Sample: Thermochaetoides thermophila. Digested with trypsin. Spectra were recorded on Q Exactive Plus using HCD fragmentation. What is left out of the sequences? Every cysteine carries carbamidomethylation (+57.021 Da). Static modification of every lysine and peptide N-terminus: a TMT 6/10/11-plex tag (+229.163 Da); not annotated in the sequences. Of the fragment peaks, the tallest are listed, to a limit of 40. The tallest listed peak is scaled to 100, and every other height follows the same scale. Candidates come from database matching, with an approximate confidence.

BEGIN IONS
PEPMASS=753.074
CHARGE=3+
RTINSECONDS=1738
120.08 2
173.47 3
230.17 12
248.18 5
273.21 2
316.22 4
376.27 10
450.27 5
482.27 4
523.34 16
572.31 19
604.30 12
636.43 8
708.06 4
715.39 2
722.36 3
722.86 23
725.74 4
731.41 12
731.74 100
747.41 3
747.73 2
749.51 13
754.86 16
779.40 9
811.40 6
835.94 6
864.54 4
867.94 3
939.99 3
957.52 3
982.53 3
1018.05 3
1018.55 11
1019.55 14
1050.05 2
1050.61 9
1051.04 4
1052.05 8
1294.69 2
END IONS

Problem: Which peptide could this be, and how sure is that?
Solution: NM[Oxidation]KDEDWDLIFK
Posterior probability: 0.99

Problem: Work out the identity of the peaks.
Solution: imm F (120.08), tag ion (230.17), a1 (316.22), y1 (376.27), b4(2+) (482.27), y2 (523.34), b6(2+) (604.30), y3 (636.43), precursor-CH4SO(3+) (731.74), y4 (749.51), b8(2+) (754.86), b9(2+) (811.40), y5 (864.54), b10(2+) (867.94), y6 (1050.61), y8 (1294.69)

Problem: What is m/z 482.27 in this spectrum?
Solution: For m/z 482.27, the assignment is b4(2+): the first 4 residues (NMKD), charge 2+.